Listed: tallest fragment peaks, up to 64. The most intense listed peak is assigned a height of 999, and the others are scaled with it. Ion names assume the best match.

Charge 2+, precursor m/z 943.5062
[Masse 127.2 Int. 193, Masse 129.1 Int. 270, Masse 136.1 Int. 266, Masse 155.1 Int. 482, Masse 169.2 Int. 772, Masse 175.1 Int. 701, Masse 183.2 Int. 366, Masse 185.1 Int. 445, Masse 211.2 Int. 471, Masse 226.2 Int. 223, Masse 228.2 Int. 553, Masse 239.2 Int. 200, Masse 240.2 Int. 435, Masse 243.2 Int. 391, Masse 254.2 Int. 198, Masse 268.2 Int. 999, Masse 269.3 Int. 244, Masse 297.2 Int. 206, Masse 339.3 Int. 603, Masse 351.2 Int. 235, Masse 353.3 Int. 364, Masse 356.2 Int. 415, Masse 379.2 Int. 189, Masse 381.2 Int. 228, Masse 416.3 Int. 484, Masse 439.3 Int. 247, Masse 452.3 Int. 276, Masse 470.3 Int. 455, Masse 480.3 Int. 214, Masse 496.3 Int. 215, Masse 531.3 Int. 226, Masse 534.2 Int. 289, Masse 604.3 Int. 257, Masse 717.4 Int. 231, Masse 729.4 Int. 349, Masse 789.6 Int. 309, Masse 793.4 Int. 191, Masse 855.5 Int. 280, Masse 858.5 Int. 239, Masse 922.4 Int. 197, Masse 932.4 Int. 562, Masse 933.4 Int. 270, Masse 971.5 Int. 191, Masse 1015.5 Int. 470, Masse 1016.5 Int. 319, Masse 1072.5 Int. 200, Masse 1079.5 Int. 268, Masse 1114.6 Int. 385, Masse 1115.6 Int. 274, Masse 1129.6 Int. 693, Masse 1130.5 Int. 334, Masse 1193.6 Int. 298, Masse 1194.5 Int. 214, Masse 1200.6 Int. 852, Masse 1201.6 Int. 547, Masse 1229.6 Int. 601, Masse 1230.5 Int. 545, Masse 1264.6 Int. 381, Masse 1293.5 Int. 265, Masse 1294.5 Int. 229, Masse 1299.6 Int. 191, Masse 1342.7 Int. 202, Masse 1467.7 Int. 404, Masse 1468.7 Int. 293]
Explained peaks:
175.1 → y1
185.1 → a2
339.3 → a4
416.3 → y3
452.3 → a5
480.3 → b5
531.3 → y4
717.4 → y6
789.6 → b8-H2O
858.5 → y8-NH3
932.4 → y9
933.4 → y9 13C
1079.5 → y10
1293.5 → y12
1294.5 → y12 13C
Top candidate: LVGPLIDVM(ox)GSAGEDLKR
How sure: fairly high, 90%
Chemical formula: C81H140N22O27S; Calculated mass: 1884.9979 Da; Share of listed intensity explained: 23%; From protein: Alanine--tRNA ligase (alaS, Q8X3W8); Species: Escherichia coli; Observed mass: 1884.998 Da; Stretches of unproven order: L1-L5, D7-V8, G10-A12, G13-E14, L16-K17

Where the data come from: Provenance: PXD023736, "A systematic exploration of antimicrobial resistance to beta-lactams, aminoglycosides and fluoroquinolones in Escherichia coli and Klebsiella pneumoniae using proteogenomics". Organism(s): Escherichia coli. Recorded for this sample: material: cell pellet; medium: Mueller-Hinton II broth; time: overnight culture. Proteolytic enzyme: trypsin. Peptides were fragmented with HCD and the spectra were recorded on Orbitrap Fusion Lumos. Low-resolution MS/MS; allow 0.5 m/z on fragment masses.